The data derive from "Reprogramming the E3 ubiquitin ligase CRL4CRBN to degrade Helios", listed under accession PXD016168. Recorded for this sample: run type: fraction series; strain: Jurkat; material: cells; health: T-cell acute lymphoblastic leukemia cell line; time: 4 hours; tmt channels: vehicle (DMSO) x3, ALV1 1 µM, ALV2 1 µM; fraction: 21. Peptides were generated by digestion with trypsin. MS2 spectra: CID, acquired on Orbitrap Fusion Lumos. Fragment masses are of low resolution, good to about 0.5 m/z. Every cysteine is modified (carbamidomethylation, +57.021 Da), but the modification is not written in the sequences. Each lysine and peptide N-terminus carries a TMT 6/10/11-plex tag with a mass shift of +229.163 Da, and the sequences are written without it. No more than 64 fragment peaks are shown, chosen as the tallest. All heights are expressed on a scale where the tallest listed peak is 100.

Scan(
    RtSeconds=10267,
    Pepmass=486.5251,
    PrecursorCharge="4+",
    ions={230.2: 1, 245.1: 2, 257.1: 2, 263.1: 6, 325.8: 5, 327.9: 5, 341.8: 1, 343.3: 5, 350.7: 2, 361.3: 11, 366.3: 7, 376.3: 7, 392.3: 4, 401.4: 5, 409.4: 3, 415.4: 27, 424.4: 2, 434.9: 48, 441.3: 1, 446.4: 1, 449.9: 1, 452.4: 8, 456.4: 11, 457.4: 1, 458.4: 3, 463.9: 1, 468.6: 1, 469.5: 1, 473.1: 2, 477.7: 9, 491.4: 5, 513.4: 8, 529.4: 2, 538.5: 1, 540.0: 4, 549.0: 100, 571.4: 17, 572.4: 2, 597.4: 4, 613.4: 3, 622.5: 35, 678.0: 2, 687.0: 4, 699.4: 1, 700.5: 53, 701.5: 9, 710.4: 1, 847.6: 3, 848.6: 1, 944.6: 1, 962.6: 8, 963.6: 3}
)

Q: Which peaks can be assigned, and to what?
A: [(376.3, "y1 +K"), (513.4, "y2 +H"), (325.8, "y3++ +H"), (361.3, "y4++ +A"), (434.9, "y5++ +F"), (491.4, "y6++ +L"), (549.0, "y7++ +D"), (622.5, "y8++ +F"), (415.4, "y8+++"), (687.0, "y9++ +E"), (343.3, "b1 +I"), (456.4, "b2 +L"), (571.4, "b3 +D"), (700.5, "b4 +E"), (847.6, "b5 +F"), (962.6, "b6 +D"), (540.0, "y7-H2O++"), (613.4, "y8-H2O++"), (678.0, "y9-H2O++"), (452.4, "y9-H2O+++"), (457.4, "b2 iso1"), (572.4, "b3 iso1"), (701.5, "b4 iso1"), (848.6, "b5 iso1"), (963.6, "b6 iso1")]

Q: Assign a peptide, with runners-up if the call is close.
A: ILDEFDLFAHHK - 0.99

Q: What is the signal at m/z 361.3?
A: The ion y4++ gives the peak at m/z 361.3; it corresponds to the last 4 residues (AHHK), charge 2+.